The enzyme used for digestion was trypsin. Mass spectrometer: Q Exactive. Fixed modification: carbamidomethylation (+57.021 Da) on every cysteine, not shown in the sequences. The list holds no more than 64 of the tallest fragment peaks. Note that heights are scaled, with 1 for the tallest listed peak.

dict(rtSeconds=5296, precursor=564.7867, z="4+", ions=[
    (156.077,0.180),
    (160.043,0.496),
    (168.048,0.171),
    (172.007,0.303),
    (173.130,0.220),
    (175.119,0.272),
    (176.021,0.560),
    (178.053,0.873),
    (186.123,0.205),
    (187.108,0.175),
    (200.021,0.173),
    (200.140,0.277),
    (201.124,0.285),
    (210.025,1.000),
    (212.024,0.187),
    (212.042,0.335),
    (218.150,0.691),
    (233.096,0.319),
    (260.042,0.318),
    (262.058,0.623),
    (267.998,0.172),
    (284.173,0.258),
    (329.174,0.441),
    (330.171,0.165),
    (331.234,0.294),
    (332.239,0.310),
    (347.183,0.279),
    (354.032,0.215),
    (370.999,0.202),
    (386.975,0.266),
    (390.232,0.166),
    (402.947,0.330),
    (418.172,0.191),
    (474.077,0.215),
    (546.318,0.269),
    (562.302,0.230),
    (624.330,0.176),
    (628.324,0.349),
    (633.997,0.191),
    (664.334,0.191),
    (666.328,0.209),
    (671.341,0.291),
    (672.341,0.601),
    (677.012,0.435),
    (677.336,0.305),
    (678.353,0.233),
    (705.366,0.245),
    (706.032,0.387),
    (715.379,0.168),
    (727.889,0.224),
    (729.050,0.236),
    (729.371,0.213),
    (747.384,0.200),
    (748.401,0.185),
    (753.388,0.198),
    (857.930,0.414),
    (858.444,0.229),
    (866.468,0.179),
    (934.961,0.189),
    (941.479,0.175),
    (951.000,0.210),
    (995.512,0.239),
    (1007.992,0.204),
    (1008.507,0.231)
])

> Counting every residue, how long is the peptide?
20 residues in total.

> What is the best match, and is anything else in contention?
AAVDGKEMVTMKELEFSKDK
Conf.: 99%

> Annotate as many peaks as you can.
187.108: y3-17^2, 390.232: y3, 562.302: y9^2, 624.330: y5, 633.997: y16^3, 671.341: b7, 672.341: y17^3, 678.353: y11^2, 705.366: y18^3, 727.889: y12^2, 729.050: y19^3, 753.388: y6, 857.930: y14^2, 866.468: y7, 941.479: y16-18^2, 995.512: y8, 1007.992: y17^2

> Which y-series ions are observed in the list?
y3, y5, y6, y7, y8, y9, y11, y12, y14, y16, y17, y18 and y19.

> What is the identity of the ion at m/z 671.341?
The annotation at m/z 671.341 is b7, which stands for the first 7 residues (AAVDGKE), charge 1+.

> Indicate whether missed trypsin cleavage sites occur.
3 skipped, after K6, K12 and K18.

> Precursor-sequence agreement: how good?
m/z (calc) = 564.7867; error = 0.0 ppm.